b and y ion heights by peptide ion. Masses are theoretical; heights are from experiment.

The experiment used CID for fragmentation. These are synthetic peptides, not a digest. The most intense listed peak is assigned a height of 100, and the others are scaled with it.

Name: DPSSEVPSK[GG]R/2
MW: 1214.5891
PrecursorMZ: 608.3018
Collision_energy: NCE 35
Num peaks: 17
213.087 2 b2+
300.119 4 b3+
350.709 5 y5++
387.151 2 b4+
417.257 2 y2+
458.746 1 y7++
502.262 10 y8++
504.289 4 y3+
516.194 22 b5+
550.788 82 y9++
601.342 100 y4+
615.262 18 b6+
700.410 31 y5+
829.453 13 y6+
916.485 10 y7+
1003.517 3 y8+
1041.485 2 b9+

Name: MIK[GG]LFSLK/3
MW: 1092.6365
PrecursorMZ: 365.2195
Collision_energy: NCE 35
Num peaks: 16
147.113 4 y1+
244.138 14 b3++
245.132 31 b2+
247.652 13 y4++
260.197 3 y2+
300.681 32 b4++
304.194 5 y5++
347.229 44 y3+
374.215 5 b5++
417.731 2 b6++
425.263 100 y6++
481.805 29 y7++
487.270 4 b3+
494.297 40 y4+
600.354 6 b4+
607.381 10 y5+

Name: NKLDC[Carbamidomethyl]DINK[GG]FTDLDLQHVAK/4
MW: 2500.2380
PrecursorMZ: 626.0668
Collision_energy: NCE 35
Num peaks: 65
218.150 3 y2+
227.642 5 y4++
236.132 2 b4++
243.145 8 b2+
291.672 2 y5++
316.147 2 b5++
317.218 4 y3+
346.857 1 y9+++
348.214 20 y6++
356.229 9 b3+
373.661 4 b6++
405.727 7 y7++
405.864 5 b9+++
429.563 6 y11+++
430.203 5 b7++
454.277 26 y4+
454.887 6 b10+++
462.269 50 y8++
471.256 13 b4+
487.224 8 b8++
488.570 6 b11+++
510.275 8 y12+++
519.783 2 y9++
526.912 5 b12+++
548.290 28 y13+++
564.607 15 b13+++
570.306 27 y10++
582.336 25 y5+
585.984 82 y14+++
602.949 30 b14+++
608.293 100 b9++
631.287 5 b5+
640.644 7 b15+++
643.841 47 y11++
677.670 45 y16+++
681.827 16 b10++
683.330 6 b16+++
695.420 20 y6+
716.013 31 y17+++
729.016 10 b17+++
732.351 12 b11++
746.314 43 b6+
753.707 44 y18+++
762.039 19 b18+++
764.910 22 y12++
785.718 6 b19+++
789.865 27 b12++
796.406 31 y19+++
810.447 26 y7+
821.931 34 y13++
846.406 41 b13++
859.398 12 b7+
878.473 8 y14++
903.920 27 b14++
923.531 6 y8+
935.987 6 y15++
960.462 3 b15++
973.441 7 b8+
1016.002 1 y16++
1024.491 8 b16++
1038.558 4 y9+
1073.515 4 y17++
1139.605 3 y10+
1286.674 2 y11+
1362.647 1 b10+

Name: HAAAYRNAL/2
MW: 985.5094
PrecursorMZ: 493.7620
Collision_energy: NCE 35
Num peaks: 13
209.103 56 b2+
280.140 8 b3+
335.675 3 b6++
351.178 7 b4+
392.696 24 b7++
428.215 21 b8++
473.283 5 y4+
514.241 3 b5+
636.346 14 y5+
670.342 2 b6+
707.383 33 y6+
778.421 100 y7+
849.458 35 y8+